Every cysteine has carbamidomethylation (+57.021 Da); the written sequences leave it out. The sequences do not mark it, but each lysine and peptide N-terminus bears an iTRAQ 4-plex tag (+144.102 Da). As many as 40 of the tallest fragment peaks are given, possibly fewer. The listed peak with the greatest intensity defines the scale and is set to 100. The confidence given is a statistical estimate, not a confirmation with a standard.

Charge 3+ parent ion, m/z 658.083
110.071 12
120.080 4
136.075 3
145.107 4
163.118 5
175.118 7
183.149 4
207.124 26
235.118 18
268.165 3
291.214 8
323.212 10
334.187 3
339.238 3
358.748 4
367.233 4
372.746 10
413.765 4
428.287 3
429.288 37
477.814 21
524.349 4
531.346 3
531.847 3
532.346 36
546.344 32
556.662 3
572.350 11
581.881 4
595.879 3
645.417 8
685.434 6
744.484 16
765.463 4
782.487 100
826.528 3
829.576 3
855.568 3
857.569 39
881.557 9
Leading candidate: VKEVLPHVPLGVIQR [confident, 99%]
Modifications: only the fixed ones
Molecular formula: C86[13C]6H158N24[15N]2O21
Bond coverage: 9 of 14
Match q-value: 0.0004
From protein: Lipid droplet-regulating VLDL assembly factor AUP1 (AUP1, Q9Y679)
Location: 304-318
Protein's organism: Homo sapiens
Measured neutral mass: 1971.227 Da
Order taken from the database: V1-E3, G11-Q14
Peaks accounted for:
110.071 12 imm. H
120.080 4 ?
136.075 3 ?
145.107 4 ?
163.118 5 ?
175.118 7 y1
183.149 4 ?
207.124 26 int(PH-28)
235.118 18 int(PH)
268.165 3 int(PLG)
291.214 8 ?
323.212 10 b3(2+)
334.187 3 int(PHV)
339.238 3 ?
358.748 4 ?
367.233 4 int(VPLG)
372.746 10 b4(2+)
413.765 4 ?
428.287 3 ?
429.288 37 b5(2+)
477.814 21 b6(2+)
524.349 4 ?
531.346 3 ?
531.847 3 ?
532.346 36 ?
546.344 32 b7(2+)
556.662 3 ?
572.350 11 y5
581.881 4 ?
595.879 3 b8(2+)
645.417 8 b3
685.434 6 y6
744.484 16 b4
765.463 4 y7-17
782.487 100 y7
826.528 3 b13-18(2+)
829.576 3 a5
855.568 3 ?
857.569 39 b5
881.557 9 y8

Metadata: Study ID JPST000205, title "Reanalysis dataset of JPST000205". The sample material stems from Homo sapiens. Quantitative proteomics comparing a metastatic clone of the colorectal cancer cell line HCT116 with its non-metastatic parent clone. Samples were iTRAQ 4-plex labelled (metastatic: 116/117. Recorded for this sample: strain: HCT116; material: cells; health: colorectal cancer; itraq mix: metastatic clone (116, 117) vs non-metastatic parent clone (114, 115). Proteolysis was carried out with trypsin. The experiment used LTQ Orbitrap Velos as its mass spectrometer.